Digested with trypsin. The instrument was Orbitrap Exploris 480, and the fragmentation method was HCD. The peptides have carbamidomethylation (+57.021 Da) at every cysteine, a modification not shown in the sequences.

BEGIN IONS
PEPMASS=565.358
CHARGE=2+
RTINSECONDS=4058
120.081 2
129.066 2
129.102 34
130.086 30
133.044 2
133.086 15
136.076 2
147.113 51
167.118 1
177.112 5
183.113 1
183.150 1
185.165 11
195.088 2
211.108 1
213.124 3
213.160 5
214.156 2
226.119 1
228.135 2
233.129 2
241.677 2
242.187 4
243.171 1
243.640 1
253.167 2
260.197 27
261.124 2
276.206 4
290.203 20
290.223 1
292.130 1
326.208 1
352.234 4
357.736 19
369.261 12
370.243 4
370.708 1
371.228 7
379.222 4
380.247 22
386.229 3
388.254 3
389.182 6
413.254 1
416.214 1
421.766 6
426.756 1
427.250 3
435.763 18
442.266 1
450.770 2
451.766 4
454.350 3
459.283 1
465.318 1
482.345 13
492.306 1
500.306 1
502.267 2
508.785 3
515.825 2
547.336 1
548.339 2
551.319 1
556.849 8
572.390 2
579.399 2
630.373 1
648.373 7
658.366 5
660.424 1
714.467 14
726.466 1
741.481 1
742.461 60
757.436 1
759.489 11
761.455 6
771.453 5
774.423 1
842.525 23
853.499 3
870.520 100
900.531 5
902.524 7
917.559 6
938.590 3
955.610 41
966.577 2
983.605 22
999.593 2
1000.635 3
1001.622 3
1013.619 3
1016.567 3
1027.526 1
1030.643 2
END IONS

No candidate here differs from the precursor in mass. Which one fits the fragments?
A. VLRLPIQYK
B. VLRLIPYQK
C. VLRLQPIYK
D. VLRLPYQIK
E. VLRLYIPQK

D fits best. Ion types: b and y; matched: 16 for A, 13 for B, 13 for C, 21 for D and 13 for E.

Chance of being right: 0.99
Marked peaks: 147.113 = y1 | 260.197 = y2 | 388.254 = y3 | 551.319 = y4 | 648.373 = y5 | 761.455 = y6 | 917.559 = y7 | 459.283 = y7 2+ | 1030.643 = y8 | 515.825 = y8 2+ | 213.160 = b2 | 369.261 = b3 | 482.345 = b4 | 241.677 = b4 2+ | 579.399 = b5 | 290.203 = b5 2+ | 742.461 = b6 | 870.520 = b7 | 435.763 = b7 2+ | 983.605 = b8 | 492.306 = b8 2+ | 129.102 = y1-H2O | 130.086 = y1-NH3 | 242.187 = y2-H2O | 243.171 = y2-NH3 | 370.243 = y3-H2O | 371.228 = y3-NH3 | 900.531 = y7-NH3 | 450.770 = y7-NH3 2+ | 1013.619 = y8-NH3 | 352.234 = b3-NH3 | 465.318 = b4-NH3 | 853.499 = b7-NH3 | 426.756 = b7-H2O 2+ | 427.250 = b7-NH3 2+ | 966.577 = b8-NH3 | 185.165 = a2 | 454.350 = a4 | 714.467 = a6 | 842.525 = a7 | 955.610 = a8 | 556.849 = precursor-NH3 2+ | 233.129 = internal-PY-CO | 261.124 = internal-PY | 292.130 = internal-YQ | 389.182 = internal-PYQ | 502.267 = internal-LPYQ | 136.076 = Y immonium